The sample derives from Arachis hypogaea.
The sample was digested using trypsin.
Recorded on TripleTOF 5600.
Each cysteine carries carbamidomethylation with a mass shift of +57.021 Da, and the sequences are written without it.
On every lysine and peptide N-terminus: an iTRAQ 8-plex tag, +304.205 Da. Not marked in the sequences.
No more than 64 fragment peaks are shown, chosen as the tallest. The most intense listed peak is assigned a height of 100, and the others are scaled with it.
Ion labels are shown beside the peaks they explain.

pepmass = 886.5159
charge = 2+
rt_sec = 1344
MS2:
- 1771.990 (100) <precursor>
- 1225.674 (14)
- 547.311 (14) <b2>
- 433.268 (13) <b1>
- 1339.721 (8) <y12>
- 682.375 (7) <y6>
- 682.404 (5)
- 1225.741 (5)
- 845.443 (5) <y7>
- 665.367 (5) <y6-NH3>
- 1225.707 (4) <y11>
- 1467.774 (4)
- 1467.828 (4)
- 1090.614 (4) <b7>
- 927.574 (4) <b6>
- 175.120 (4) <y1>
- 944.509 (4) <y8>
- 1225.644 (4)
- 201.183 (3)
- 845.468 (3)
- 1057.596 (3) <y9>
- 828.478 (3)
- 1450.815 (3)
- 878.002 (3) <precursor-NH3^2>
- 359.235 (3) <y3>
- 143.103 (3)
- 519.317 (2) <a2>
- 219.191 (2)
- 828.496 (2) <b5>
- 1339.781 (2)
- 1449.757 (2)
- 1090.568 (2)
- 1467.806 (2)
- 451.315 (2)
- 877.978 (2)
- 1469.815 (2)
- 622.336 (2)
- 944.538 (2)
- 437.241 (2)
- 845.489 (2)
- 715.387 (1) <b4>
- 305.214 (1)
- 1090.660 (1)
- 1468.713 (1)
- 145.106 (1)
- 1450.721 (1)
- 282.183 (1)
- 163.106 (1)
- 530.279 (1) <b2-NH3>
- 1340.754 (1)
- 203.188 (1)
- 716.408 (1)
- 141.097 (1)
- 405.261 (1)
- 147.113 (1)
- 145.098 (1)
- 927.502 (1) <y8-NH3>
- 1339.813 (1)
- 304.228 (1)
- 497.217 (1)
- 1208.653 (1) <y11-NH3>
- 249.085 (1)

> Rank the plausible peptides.
QNPALVYPPELAR
Assignment confidence: secure, 99%
Could also be: none

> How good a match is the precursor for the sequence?
Taking 886.5040 as the calculated m/z, the error equals +13.4 ppm.

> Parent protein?
Pectinesterase inhibitor domain-containing protein (Ahy_B03g063663, A0A444ZXQ1), residues 149 to 161; it is shared, with other genes numbering 1.